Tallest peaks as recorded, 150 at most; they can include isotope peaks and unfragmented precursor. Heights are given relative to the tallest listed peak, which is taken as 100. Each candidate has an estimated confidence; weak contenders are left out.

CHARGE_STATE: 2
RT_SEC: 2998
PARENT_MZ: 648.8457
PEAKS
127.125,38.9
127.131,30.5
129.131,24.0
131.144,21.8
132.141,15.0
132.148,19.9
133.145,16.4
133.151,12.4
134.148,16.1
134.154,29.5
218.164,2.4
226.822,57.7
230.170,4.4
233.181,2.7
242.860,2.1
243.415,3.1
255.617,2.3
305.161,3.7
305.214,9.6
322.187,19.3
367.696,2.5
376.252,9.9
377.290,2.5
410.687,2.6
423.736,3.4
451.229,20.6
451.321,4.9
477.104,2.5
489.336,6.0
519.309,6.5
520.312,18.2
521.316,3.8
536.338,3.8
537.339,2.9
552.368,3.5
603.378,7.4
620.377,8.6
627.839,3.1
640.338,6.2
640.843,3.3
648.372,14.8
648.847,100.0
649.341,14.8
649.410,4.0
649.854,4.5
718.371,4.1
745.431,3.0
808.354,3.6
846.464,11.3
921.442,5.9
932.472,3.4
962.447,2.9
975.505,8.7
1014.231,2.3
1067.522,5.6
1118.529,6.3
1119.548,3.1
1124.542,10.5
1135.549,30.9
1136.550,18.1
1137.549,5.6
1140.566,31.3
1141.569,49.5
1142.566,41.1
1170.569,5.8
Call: [TMTpro]-ALNQDEFR
ID confidence: secure
Other contenders: none found
Mods: a TMTpro tag on the N-terminus | Chemical formula: C50[13C]7H90N14[15N]2O18 | Matched intensity: 52% | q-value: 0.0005 | Source protein: histidine kinase (torS, Q6MQG9) | Residues: 260-267 | Protein's organism: Bdellovibrio bacteriovorus
Fragment annotation: 127.125 [tag reporter] | 127.131 [tag reporter] | 129.131 [tag reporter] | 131.144 [tag reporter] | 132.141 [tag reporter] | 132.148 [tag reporter] | 133.145 [tag reporter] | 133.151 [tag reporter] | 134.148 [tag reporter] | 134.154 [tag reporter] | 305.161 [y2-NH3+] | 305.214 [tag ion] | 322.187 [y2+] | 376.252 [b1+] | 451.229 [y3+] | 489.336 [b2+] | 603.378 [b3+] | 640.338 [p-NH3++] | 640.843 [p-NH3++ isotope] | 648.847 [p++] | 808.354 [y6+] | 846.464 [b5+] | 921.442 [y7+] | 975.505 [b6+]

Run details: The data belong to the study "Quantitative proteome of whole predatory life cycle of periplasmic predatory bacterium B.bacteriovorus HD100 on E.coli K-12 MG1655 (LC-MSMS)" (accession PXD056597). Sampled organism(s): Bdellovibrio bacteriovorus HD100. Sample details: strain: HD100 and K-12 MG1655; material: cell pellet; genotype: wild type; medium: Ca/HEPES buffer. Digestion protease: trypsin. The data come from Orbitrap Fusion Lumos.